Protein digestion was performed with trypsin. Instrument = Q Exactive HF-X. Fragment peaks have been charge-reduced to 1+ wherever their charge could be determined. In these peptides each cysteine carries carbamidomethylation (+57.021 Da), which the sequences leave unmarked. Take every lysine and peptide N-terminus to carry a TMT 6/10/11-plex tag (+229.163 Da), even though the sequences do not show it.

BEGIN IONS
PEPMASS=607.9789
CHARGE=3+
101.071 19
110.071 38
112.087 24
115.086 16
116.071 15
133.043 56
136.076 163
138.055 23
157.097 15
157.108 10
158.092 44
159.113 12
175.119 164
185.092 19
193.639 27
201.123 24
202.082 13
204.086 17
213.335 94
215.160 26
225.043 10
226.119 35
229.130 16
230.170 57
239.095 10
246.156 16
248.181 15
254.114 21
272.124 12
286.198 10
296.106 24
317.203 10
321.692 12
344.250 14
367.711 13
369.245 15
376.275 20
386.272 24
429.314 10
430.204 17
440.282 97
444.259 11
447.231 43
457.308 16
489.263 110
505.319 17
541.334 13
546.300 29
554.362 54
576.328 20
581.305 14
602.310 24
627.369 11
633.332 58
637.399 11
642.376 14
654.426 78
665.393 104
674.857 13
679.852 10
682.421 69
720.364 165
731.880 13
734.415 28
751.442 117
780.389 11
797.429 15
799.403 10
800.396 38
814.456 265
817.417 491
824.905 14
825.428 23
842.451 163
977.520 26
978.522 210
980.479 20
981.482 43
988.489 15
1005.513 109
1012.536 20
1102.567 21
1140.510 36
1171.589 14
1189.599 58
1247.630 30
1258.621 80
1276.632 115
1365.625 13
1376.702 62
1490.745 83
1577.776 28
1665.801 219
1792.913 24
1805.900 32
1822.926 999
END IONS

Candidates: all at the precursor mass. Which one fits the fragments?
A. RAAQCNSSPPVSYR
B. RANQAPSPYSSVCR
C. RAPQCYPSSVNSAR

Option C. b and y ions matched to peaks: 5 for A, 5 for B and 20 for C.

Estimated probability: 0.99
Assignments: 175.119 y1, 246.156 y2, 447.231 y4, 546.300 y5, 633.332 y6, 720.364 y7, 817.417 y8, 980.479 y9, 1140.510 y10, 1365.625 y12, 386.272 b1, 193.639 b1 2+, 457.308 b2, 554.362 b3, 682.421 b4, 842.451 b5, 1005.513 b6, 1102.567 b7, 1189.599 b8, 1276.632 b9, 157.108 y1-H2O, 158.092 y1-NH3, 229.130 y2-NH3, 430.204 y4-NH3, 799.403 y8-H2O, 800.396 y8-NH3, 440.282 b2-NH3, 665.393 b4-NH3, 825.428 b5-NH3, 988.489 b6-NH3, 1171.589 b8-H2O, 1258.621 b9-H2O, 429.314 a2, 654.426 a4, 814.456 a5, 977.520 a6, 602.310 p-NH3 3+, 157.097 int. PS-CO, 185.092 int. PS, 202.082 int. NS, 226.119 int. PQ, 254.114 int. PSS-H2O, 272.124 int. PSS, 101.071 Q immonium, 112.087 R-NH3 immonium, 133.043 C(cam) immonium, 136.076 Y immonium, 230.170 whole tag